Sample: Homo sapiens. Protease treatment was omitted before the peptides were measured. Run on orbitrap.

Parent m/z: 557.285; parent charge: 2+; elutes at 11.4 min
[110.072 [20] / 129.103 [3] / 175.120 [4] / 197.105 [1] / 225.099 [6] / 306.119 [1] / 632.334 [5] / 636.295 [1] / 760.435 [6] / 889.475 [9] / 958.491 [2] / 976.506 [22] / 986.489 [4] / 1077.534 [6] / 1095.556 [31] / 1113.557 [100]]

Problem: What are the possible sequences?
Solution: HSEKSQIER (secure)

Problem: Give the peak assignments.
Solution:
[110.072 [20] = imm H / 129.103 [3] = unassigned / 175.120 [4] = y1 / 197.105 [1] = a2 / 225.099 [6] = b2 / 306.119 [1] = unassigned / 632.334 [5] = y5 / 636.295 [1] = unassigned / 760.435 [6] = y6 / 889.475 [9] = y7 / 958.491 [2] = y8-H2O / 976.506 [22] = y8 / 986.489 [4] = unassigned / 1077.534 [6] = unassigned / 1095.556 [31] = unassigned / 1113.557 [100] = unassigned]

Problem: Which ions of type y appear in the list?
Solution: y1, y5, y6, y7 and y8.

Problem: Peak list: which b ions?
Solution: b2.

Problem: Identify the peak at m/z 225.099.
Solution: The m/z 225.099 peak is b2, meaning the first 2 residues (HS), charge 1+.

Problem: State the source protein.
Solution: Probable ATP-dependent RNA helicase DDX59 (DDX59, Q5T1V6), residues 476 to 484.